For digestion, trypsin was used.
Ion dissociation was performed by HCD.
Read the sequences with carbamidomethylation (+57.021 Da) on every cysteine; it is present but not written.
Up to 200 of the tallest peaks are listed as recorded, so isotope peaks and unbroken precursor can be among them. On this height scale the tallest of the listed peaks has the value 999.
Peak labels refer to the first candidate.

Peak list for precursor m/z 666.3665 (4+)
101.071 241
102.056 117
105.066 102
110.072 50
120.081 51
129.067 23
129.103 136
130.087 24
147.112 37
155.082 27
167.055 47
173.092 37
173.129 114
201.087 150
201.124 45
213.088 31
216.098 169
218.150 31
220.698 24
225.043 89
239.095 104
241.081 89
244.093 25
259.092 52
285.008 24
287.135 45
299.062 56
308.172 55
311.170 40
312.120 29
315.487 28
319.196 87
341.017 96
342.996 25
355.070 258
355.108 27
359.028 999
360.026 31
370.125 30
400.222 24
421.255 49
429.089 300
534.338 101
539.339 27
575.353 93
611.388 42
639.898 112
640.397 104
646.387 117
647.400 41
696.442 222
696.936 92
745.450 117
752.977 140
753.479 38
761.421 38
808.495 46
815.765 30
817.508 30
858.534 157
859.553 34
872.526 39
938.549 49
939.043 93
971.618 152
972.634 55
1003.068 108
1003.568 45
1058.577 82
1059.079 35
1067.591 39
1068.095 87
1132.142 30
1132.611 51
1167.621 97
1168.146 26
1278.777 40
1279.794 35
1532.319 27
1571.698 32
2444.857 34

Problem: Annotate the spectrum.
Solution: y(1) (147.11), y(2) (218.15), y(3) (319.20), y(5) (575.35), y(6) (646.39), y(7) (745.45), y(8) (858.53), y(9) (971.62), y(11)++ (611.39), y(12) (1278.78), y(12)++ (639.90), y(13)++ (696.44), y(14)++ (752.98), y(17)++ (938.55), y(18)++ (1003.07), y(19)++ (1067.59), y(21)++ (1167.62), b(2) (201.12), b(4) (400.22), b(22)+++ (815.77), y(1)-H2O (129.10), y(1)-NH3 (130.09), y(8)-NH3++ (421.26), y(10)-NH3++ (534.34), y(15)-NH3++ (808.50), y(16)-NH3++ (872.53), y(19)-H2O++ (1058.58), b(3)-H2O (311.17), a(2) (173.13), int(SQA) (287.14), int(LGH) (308.17), Q immonium (101.07), E immonium (102.06), H immonium (110.07), y(12)++ iso1 (640.40), y(14)++ iso1 (753.48), y(17)++ iso1 (939.04), y(18)++ iso1 (1003.57), y(19)-H2O++ iso1 (1059.08), y(19)++ iso1 (1068.10)

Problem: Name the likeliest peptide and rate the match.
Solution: ISQAEEEDQQLLGHLLLVAKQTAK [99%]

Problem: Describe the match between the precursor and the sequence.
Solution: Taking 666.3657 as the calculated m/z, the error equals +1.2 ppm.

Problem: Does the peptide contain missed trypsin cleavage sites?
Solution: Missed sites: 1, after K20.

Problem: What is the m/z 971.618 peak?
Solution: At m/z 971.618 the ion is y(9), which denotes the last 9 residues (LLVAKQTAK), charge 1+.

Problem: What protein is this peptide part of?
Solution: Adenosine 5'-monophosphoramidase HINT2 (HINT2, Q9BX68), residues 100 to 123.